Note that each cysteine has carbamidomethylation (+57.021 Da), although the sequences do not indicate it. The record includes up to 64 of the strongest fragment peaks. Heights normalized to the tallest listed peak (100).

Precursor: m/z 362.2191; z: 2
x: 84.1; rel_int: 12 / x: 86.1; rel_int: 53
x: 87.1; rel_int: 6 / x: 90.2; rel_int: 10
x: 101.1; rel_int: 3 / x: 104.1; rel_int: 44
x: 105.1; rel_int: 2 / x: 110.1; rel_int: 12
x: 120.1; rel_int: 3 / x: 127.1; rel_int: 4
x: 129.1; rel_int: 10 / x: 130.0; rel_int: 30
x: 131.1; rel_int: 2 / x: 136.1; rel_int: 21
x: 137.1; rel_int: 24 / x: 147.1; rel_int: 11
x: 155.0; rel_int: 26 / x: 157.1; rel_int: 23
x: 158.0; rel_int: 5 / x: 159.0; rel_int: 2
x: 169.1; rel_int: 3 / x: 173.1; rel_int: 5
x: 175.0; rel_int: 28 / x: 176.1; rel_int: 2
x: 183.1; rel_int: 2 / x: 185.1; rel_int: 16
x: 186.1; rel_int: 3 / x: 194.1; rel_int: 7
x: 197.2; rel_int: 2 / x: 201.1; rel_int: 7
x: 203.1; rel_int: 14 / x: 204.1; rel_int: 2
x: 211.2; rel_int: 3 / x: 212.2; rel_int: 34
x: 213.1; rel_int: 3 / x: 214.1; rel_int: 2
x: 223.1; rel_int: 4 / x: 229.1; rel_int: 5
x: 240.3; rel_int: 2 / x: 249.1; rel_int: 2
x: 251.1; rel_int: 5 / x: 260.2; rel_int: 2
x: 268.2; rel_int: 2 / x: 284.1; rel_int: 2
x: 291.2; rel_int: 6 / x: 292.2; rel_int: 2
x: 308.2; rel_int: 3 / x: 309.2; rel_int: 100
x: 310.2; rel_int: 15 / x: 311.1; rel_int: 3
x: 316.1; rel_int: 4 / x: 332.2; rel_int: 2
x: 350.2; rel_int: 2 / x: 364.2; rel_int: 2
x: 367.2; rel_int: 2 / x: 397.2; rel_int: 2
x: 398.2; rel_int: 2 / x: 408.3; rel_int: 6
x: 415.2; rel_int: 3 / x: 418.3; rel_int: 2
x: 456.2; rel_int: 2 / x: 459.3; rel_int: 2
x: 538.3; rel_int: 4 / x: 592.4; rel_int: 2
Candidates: {"MALVPGK[Label:13C(6)15N(2)]": "very high, 99%"}
Modifications: a heavy SILAC label on K7; Calculated monoisotopic mass: 722.4240 Da; Precursor mass error: -0.5 ppm; Bond coverage: 5 of 6; Taxon: Homo sapiens; Order not shown by the fragments: M1-A2
Peaks accounted for: 309.2 y3 | 86.1 L/I immonium | 212.2 y2 | 175.0 a2 | 155.0 y1 | 137.1 y1-H2O | 185.1 b2-H2O | 203.1 b2 | 291.2 y3-H2O | 408.3 y4 | 316.1 b3 | 415.2 b4 | 397.2 b4-H2O

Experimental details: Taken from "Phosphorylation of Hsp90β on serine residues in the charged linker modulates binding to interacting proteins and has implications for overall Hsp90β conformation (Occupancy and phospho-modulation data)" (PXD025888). The sample was prepared from Homo sapiens. Mass spectrometer used: Orbitrap Fusion. Expect fragment mass errors of up to 0.5 m/z.